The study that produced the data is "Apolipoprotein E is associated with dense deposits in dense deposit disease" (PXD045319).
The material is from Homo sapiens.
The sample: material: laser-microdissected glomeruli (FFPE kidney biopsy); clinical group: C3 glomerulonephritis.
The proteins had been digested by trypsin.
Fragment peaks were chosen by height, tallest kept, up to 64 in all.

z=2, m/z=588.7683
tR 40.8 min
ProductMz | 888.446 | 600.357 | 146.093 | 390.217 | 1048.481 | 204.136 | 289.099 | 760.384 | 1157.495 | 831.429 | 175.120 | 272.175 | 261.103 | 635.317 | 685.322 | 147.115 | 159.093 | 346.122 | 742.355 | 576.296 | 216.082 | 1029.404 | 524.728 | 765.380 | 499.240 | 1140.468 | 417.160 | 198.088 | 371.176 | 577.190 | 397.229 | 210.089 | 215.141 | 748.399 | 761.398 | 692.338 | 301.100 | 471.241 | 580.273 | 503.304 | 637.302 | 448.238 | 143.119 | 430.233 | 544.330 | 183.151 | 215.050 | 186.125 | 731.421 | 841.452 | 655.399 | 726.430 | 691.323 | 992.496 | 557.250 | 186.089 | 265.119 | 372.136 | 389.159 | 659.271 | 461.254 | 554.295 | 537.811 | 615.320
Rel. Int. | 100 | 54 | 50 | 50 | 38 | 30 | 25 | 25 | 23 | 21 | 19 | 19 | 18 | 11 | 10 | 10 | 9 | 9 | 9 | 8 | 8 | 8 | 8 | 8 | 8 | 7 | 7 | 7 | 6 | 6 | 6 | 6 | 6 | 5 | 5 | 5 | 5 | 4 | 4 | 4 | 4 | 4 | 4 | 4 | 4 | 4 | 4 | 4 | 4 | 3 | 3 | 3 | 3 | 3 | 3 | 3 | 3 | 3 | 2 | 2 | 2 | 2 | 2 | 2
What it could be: {"(cam)-AC(cam)GAC(cam)PLWGK": 0.90}
Modifications: carbamidomethylation on the N-terminus, carbamidomethylation on C2 and carbamidomethylation on C5; Molecular formula: C50H77N15O14S2; Monoisotopic mass: 1175.5216 Da; Matched intensity: 57%; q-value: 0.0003; Protein match: Complement component C7 (C7, P10643); Position in protein: 772-781; Protein's organism: Homo sapiens; Precursor neutral mass: 1175.522 Da
Matched peaks: [(147.12, "y1"), (159.09, "W immonium"), (186.13, "y2-H2O"), (204.14, "y2"), (261.10, "a2"), (289.10, "b2"), (346.12, "b3"), (371.18, "int. C(cam)PL"), (390.22, "y3"), (397.23, "int. PLW"), (417.16, "b4"), (503.30, "y4"), (577.19, "b5"), (600.36, "y5"), (760.38, "y6"), (831.43, "y7"), (888.45, "y8"), (1048.48, "y9")]